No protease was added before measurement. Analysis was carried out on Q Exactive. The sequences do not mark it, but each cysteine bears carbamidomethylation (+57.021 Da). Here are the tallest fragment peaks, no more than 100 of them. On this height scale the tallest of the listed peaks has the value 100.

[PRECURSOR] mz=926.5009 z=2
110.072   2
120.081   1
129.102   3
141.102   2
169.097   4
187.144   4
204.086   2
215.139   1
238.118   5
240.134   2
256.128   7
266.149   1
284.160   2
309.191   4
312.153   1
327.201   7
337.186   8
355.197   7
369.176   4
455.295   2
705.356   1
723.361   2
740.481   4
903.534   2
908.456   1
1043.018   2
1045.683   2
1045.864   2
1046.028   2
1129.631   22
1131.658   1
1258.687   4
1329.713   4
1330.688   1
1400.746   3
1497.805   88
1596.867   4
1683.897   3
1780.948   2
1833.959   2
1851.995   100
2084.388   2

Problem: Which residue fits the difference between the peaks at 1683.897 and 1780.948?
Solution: The gap equals 97.051 and corresponds to proline (P), which has a residue mass of 97.053.

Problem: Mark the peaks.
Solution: 141.102: a2 | 169.097: b2 | 238.118: b3-H2O | 240.134: internal-PAA | 256.128: b3 | 266.149: internal-PSV-H2O | 284.160: internal-PSV | 327.201: a4 | 337.186: b4-H2O | 355.197: b4 | 369.176: internal-PAAE | 705.356: b8-H2O | 723.361: b8 | 740.481: y7 | 903.534: y8 | 1129.631: y10 | 1258.687: y11 | 1329.713: y12 | 1400.746: y13 | 1497.805: y14 | 1596.867: y15 | 1683.897: y16 | 1780.948: y17 | 1851.995: precursor

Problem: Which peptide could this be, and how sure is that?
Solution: APSVPAAEPEYPKGIRAV
Estimated probability: 99%

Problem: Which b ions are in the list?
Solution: b2, b3, b4 and b8.

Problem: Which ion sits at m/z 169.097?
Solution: The ion observed at m/z 169.097 is b2. It represents the first 2 residues (AP), charge 1+.

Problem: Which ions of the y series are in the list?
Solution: y7, y8, y10, y11, y12, y13, y14, y15, y16 and y17.

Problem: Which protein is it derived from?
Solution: Adenylate kinase 2, mitochondrial (AK2, P54819), residues 2 to 19.